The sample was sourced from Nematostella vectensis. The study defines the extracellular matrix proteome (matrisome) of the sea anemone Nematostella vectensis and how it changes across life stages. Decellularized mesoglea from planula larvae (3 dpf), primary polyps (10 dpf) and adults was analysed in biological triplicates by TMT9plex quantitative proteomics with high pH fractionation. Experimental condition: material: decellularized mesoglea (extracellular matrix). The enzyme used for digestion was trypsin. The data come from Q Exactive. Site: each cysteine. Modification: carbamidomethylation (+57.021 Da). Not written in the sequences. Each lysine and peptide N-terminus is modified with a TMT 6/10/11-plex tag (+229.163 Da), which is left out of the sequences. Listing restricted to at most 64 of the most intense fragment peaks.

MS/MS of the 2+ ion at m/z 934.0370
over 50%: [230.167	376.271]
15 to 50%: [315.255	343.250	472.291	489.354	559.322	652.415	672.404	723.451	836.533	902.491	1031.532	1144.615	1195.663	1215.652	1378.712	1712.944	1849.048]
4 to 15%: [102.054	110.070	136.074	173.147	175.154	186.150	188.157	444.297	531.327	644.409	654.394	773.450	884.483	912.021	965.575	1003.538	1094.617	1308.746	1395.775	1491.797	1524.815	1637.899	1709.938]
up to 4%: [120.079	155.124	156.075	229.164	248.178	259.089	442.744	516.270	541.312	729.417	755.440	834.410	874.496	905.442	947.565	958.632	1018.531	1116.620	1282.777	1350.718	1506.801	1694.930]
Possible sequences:
1) IESLTEELAYLK [secure]
Mods: only the fixed ones
Molecular formula: C80[13C]8H145N15[15N]2O26
Precursor mass error: -8.6 ppm
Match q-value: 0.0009
Protein: Keratin, type I cytoskeletal 10 (KRT10, P13645)
Observed mass: 1866.059 Da
Specificity: one end was not made by the enzyme
Peak identities: imm. E at 102.054; imm. Y at 136.074; whole tag at 230.167; int EE at 259.089; a1 at 315.255; b1 at 343.250; y1 at 376.271; a2 at 444.297; b2 at 472.291; y2 at 489.354; a3 at 531.327; b3-H2O at 541.312; b3 at 559.322; a4 at 644.409; y3 at 652.415; b4-H2O at 654.394; b4 at 672.404; y4 at 723.451; b5-H2O at 755.440; b5 at 773.450; y5 at 836.533; a6 at 874.496; b6-H2O at 884.483; b6 at 902.491; y6-H2O at 947.565; y6 at 965.575; a7 at 1003.538; b7 at 1031.532; y7 at 1094.617; a8 at 1116.620; b8 at 1144.615; y8 at 1195.663; b9 at 1215.652; y9 at 1308.746; a10 at 1350.718; b10 at 1378.712; y10 at 1395.775; b11 at 1491.797; y11-H2O at 1506.801; y11 at 1524.815